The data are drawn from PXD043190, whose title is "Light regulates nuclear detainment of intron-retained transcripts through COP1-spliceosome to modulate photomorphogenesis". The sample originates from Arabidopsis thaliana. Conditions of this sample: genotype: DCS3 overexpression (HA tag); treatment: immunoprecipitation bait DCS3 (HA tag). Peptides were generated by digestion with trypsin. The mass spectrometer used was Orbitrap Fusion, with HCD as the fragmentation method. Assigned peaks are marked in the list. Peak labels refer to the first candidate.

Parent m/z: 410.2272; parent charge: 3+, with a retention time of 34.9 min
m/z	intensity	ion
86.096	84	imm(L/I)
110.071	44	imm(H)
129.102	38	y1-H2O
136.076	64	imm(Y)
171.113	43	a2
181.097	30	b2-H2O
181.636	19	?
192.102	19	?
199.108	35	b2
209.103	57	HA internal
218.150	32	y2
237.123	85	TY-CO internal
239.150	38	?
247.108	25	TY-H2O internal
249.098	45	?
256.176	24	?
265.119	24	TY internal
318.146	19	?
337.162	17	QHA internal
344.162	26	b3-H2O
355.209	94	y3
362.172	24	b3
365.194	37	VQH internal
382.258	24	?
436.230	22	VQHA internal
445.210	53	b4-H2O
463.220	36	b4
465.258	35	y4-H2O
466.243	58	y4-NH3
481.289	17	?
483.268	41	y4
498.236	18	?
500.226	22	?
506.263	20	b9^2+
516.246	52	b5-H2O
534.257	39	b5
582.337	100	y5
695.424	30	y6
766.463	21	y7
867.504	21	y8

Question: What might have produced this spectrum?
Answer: PTYTAIVQHAK - firm, 99%

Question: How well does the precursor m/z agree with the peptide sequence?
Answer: The expected m/z is 410.2277, making the error -1.1 ppm.

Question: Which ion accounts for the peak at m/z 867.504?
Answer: The ion at m/z 867.504 is y8, corresponding to the last 8 residues (TAIVQHAK), charge 1+.

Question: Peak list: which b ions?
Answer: b2, b3, b4, b5 and b9.

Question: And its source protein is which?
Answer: DExH-box ATP-dependent RNA helicase DExH12 (BRR2A, Q9SYP1), residues 1570 to 1580 (not unique: other genes encoding it, 8).